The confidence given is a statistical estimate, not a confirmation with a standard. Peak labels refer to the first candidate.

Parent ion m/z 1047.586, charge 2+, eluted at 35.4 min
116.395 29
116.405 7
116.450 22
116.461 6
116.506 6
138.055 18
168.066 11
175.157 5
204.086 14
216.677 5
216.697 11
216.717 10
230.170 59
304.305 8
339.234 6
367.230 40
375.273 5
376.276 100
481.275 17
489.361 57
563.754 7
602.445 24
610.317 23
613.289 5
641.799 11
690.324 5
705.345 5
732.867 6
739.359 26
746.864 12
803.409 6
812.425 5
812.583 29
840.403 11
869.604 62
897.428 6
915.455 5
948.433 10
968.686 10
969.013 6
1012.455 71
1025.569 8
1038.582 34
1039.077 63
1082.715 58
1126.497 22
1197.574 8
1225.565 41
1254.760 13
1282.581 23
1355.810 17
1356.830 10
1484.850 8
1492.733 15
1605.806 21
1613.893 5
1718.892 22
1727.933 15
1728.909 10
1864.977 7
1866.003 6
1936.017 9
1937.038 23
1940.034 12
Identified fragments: 376.276 = y1 | 1012.455 = b7 | 1039.077 = parent-NH3^2 | 869.604 = y6 | 230.170 = tag ion | 1082.715 = y8 | 489.361 = y2 | 1225.565 = b9 | 367.230 = b1 | 1038.582 = parent-H2O^2 | 812.583 = y5 | 739.359 = b4 | 602.445 = y3 | 610.317 = b3 | 1282.581 = b10 | 1126.497 = b8 | 1718.892 = b14 | 1605.806 = b13 | 481.275 = b2 | 1355.810 = y11 | 1492.733 = b12 | 1727.933 = y14 | 1254.760 = y10 | 746.864 = b12^2 | 641.799 = b10^2 | 840.403 = b5 | 1484.850 = y12 | 1197.574 = a9 | 563.754 = b8^2 | 803.409 = b13^2 | 897.428 = b6 | 339.234 = a1 | 613.289 = b9^2 | 1613.893 = y13 | 690.324 = b11^2
Sequence: [TMT6plex]-HNEETGDNVGPLIIK[TMT6plex]
P(correct): 99%
Modifications: a TMT 6/10/11-plex tag on the N-terminus and a TMT 6/10/11-plex tag on K15
Calculated mass: 2093.1523 Da
Intensity explained: 77%
Backbone bonds with an ion: 14 of 14
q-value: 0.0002
From protein: CDGSH iron-sulfur domain-containing protein 1 (Cisd1, B0K020)
Residues: 90-104
Taxon: Rattus norvegicus
Order not shown by the fragments: none

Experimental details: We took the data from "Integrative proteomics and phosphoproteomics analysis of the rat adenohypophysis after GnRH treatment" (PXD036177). Species sampled: Rattus norvegicus. Conditions of this sample: material: adenohypophysis; multiplexed conditions: negative control and GnRH (gonadorelin) treated. Enzyme used for proteolysis: trypsin. Measured on Q Exactive HF (HCD).